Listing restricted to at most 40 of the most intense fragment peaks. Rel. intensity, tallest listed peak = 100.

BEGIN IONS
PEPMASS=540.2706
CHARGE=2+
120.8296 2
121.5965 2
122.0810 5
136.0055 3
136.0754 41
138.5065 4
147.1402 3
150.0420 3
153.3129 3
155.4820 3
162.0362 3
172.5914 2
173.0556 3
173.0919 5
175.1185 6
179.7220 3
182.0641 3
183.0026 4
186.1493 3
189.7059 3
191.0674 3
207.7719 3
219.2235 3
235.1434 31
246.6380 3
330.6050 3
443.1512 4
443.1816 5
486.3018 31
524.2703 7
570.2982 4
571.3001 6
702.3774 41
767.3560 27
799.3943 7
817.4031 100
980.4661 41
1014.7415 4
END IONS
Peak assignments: 136.08 [imm. Y], 175.12 [y1], 235.14 [a2], 486.30 [y4], 702.38 [y6], 799.39 [y7-H2O], 817.40 [y7], 980.47 [y8]
Peptide: VYDSEPTLR
Probability: 99%
Not ruled out: none in contention
Formula: C47H74N12O17
Calculated monoisotopic mass: 1078.5295 Da
Bond coverage: 5 of 8
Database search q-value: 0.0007
Measured neutral mass: 1078.527 Da
Order taken from the database: S4-E5, P6-L8

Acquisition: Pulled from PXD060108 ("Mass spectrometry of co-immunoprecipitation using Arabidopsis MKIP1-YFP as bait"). The sample was taken from Arabidopsis thaliana. Conditions of this sample: strain: Col-0; extract: anti-YFP co-immunoprecipitate. Digestion: trypsin. Note that the instrument was Q Exactive. The peak lists were processed by MaxQuant, which moves fragments of known charge to their 1+ m/z.